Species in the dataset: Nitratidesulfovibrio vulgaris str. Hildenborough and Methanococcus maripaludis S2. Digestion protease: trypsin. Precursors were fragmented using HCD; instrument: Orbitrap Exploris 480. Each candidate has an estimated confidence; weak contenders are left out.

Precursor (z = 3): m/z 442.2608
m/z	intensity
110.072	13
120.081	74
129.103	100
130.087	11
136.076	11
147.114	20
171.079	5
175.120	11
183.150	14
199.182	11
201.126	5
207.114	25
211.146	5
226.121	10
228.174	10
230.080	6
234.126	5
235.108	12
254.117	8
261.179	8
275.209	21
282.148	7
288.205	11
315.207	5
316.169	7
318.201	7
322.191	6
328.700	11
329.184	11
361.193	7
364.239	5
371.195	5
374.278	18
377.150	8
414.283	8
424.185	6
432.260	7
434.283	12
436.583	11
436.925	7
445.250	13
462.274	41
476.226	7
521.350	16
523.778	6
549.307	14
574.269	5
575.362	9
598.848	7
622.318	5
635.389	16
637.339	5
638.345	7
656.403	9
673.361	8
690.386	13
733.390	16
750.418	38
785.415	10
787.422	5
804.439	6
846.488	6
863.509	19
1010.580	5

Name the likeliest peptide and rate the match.
KVSFIDNFVKK - 99%

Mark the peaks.
imm. F at 120.081; y1-H2O at 129.103; y1-NH3 at 130.087; y1 at 147.114; internal SF-CO at 207.114; b2-NH3 at 211.146; b2 at 228.174; internal DN at 230.080; internal SF at 235.108; y4^2+ at 261.179; y2 at 275.209; b3 at 315.207; y5^2+ at 318.201; internal NFV at 361.193; y3 at 374.278; internal DNF at 377.150; y7^2+ at 432.260; a4 at 434.283; parent-NH3^3+ at 436.583; b4-NH3 at 445.250; b4 at 462.274; y4 at 521.350; y9^2+ at 549.307; b5 at 575.362; y10^2+ at 598.848; y5 at 635.389; b6-NH3 at 673.361; b6 at 690.386; y6-NH3 at 733.390; y6 at 750.418; b7 at 804.439; y7-NH3 at 846.488; y7 at 863.509; y8 at 1010.580

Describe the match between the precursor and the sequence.
Expected m/z 442.2590; deviation +4.1 ppm.

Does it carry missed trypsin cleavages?
2; cleavage was missed after K1 and K10.

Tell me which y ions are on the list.
y1, y2, y3, y4, y5, y6, y7, y8, y9 and y10.